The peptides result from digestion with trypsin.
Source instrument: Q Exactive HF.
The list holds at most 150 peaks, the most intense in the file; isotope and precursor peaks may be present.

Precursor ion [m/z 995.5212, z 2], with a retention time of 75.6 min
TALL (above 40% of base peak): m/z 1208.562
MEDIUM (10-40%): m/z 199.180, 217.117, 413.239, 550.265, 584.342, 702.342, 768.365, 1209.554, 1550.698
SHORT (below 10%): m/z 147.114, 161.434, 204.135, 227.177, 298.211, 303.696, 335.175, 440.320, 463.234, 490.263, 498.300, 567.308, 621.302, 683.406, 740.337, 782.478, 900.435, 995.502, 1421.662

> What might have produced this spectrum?
- VVKLENVPDEVFASGAMGK (99%)

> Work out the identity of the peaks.
147.114 is y1; 204.135 is y2; 335.175 is y3; 463.234 is y5; 550.265 is y6; 621.302 is y7; 768.365 is y8; 1208.562 is y12; 1421.662 is y14; 1550.698 is y15; 440.320 is b4; 683.406 is b6; 782.478 is b7; 702.342 is y14-H2O^2